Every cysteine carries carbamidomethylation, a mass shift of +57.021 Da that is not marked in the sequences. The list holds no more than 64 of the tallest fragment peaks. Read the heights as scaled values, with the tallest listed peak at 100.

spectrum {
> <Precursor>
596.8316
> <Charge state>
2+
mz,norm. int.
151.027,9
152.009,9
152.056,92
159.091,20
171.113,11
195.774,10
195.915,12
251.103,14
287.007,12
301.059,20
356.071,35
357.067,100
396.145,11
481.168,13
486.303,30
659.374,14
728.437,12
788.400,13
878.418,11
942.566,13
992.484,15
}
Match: YSLTLEPTIR
P(correct): 90%
Mods: none
Molecular formula: C54H89N13O17
Calculated monoisotopic mass: 1191.6499 Da
Error: -1.1 ppm
Matched intensity: 15%
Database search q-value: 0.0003
Protein: Son of sevenless homolog (sos-1, Q9N5D3)
Position in protein: 1123-1132
Protein's organism: Caenorhabditis elegans
Measured neutral mass: 1191.649 Da
Fragment matches: 486.303 (y4+), 251.103 (b2+), 942.566 (y8+), 728.437 (y6+)

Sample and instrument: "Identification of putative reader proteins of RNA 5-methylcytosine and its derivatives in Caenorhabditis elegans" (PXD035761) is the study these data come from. Sample: Caenorhabditis elegans. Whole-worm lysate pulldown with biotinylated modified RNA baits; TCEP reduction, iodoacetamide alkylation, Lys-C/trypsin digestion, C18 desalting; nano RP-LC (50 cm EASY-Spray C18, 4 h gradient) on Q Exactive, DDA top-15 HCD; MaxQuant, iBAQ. Sample conditions: material: whole worm lysate, RNA bait pulldown; time: gravid adult; medium: NGM plates with E. coli HB101. Protease for the digest: trypsin. Spectrometer: Q Exactive. Fragments with a clear isotope pattern were recalculated as singly charged ions.